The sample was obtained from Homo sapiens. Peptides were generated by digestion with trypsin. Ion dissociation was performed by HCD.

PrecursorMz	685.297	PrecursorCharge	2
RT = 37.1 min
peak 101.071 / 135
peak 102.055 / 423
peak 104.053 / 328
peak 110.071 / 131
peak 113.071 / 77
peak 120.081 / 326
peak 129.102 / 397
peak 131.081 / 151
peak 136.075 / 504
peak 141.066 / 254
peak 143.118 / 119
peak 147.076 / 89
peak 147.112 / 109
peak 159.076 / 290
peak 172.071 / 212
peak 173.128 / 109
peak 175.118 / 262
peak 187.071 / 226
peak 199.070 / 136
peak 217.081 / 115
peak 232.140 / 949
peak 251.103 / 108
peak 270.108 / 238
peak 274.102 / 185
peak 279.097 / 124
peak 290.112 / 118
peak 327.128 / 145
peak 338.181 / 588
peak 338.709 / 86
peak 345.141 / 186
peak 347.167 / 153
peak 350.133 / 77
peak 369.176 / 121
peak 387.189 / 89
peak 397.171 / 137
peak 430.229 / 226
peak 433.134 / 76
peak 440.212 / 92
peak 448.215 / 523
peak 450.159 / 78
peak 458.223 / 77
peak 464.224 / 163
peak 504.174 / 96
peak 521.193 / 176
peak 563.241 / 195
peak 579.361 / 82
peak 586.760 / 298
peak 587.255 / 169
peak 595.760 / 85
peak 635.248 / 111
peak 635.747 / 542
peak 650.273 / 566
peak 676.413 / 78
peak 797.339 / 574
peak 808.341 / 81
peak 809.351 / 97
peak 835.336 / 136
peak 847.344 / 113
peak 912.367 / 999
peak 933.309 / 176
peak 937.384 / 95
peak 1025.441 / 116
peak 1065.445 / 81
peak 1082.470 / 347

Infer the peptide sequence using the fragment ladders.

Taking the precursor at m/z 685.297 with its charge of 2+, we get a neutral mass of 1368.579 Da.

From the C-terminus, the y series, with water plus one proton (19.018) as its origin:
y1 175.118: +156.100 = R
y2 232.140: +57.022 = G
y3 347.167: +115.027 = a gap consistent with D
y4 448.215: +101.048 = T
y5 563.241: +115.026 = D
y6 650.273: +87.032 = S
y7 797.339: +147.066 = F
y8 912.367: +115.028 = D
y9 1025.441: +113.074 = L/I
y10 1082.470: +57.029 = G
From the final y ion to the whole peptide (MH+): 287.12 = a gap, perhaps T + W

Series: b; read from: N-terminus; start: a proton (1.007):
b2 159.076: +158.069 = a gap, perhaps A + S, or G + T
b? 345.141: +186.065 = a gap, perhaps W, or A + D, or E + G
b? 458.223: +113.082 = L/I

Joining the ladders at b 159.076 and y 1082.470: 129.05 = E

Together the steps give {158.069}EGLDFSDT{115.027}GR, with each open stretch written as its mass. L = Leu or Ile.

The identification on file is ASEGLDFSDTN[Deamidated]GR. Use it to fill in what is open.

AS accounts for the 158.069 gap (calc. 158.069).
N[Deamidated] accounts for the 115.027 gap (calc. 115.027).
The peptide's calculated mass is 1368.579 Da.

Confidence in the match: secure
Fragment annotation: 175.118 [y1], 232.140 [y2], 347.167 [y3], 448.215 [y4], 563.241 [y5], 650.273 [y6], 797.339 [y7], 912.367 [y8], 1025.441 [y9], 1082.470 [y10], 159.076 [b2], 345.141 [b4], 458.223 [b5], 1065.445 [y10-NH3], 141.066 [b2-H2O], 270.108 [b3-H2O], 327.128 [b4-H2O], 440.212 [b5-H2O], 131.081 [a2], 430.229 [a5], 187.071 [int(EG)], 199.070 [int(SE-H2O)], 217.081 [int(SE)], 274.102 [int(SEG)], 350.133 [int(DFS)], 387.189 [int(SEGL)], 102.055 [imm E], 120.081 [imm F]